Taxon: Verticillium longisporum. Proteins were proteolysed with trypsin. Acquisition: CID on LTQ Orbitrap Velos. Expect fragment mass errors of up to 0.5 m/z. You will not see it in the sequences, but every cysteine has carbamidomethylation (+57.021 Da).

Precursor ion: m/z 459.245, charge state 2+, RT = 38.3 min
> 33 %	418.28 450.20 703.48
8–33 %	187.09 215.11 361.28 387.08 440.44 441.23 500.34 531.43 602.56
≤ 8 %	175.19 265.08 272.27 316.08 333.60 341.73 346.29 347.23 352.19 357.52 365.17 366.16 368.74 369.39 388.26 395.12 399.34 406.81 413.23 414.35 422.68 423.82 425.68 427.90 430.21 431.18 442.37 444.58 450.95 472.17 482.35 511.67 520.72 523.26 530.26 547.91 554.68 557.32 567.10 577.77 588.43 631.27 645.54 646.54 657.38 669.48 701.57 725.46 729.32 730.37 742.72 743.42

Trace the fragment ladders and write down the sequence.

The precursor has m/z 459.245 and charge 2+, which gives a neutral mass of 916.475 Da.

y ions, from the C-terminus, starting at water plus a proton (19.018):
y1 175.19: +156.17 = R
y2 361.28: +186.09 = W
y3 418.28: +57.00 = G
y4 531.43: +113.15 = L/I
y5 602.56: +71.13 = A
y6 703.48: +100.92 = T
What remains between the final y ion and the whole peptide (MH+)? 214.00 = a mass that would fit D + V, or L/I + T

b series, N-terminal end first, starting from the mass of a proton (1.007):
b2 215.11: +214.10 = a mass that would fit D + V, or L/I + T
b4 387.08: +171.97 = a mass that would fit A + T, or D + G
b5 500.34: +113.26 = L/I
b6 557.32: +56.98 = G
b7 743.42: +186.10 = W
The last b ion falls 156.05 short of MH+ minus water, which corresponds to R

The steps fix (214.10 Da)TALGWR, where a mass stands for residues that they leave open. Any L could be I.

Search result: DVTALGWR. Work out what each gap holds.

DV weighs 214.095, for the gap of 214.10.
Whole peptide: calculated 916.477 Da, measured 916.475.

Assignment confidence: very strong, 99%
Interpreted peaks:
y(1): 175.19
a(2): 187.09
b(2): 215.11
y(2): 361.28
b(4): 387.08
b(4) isotope: 388.26
y(3): 418.28
parent-H2O++: 450.20
b(5)-H2O: 482.35
b(5): 500.34
y(4): 531.43
b(6): 557.32
y(5): 602.56
y(6): 703.48
b(7): 743.42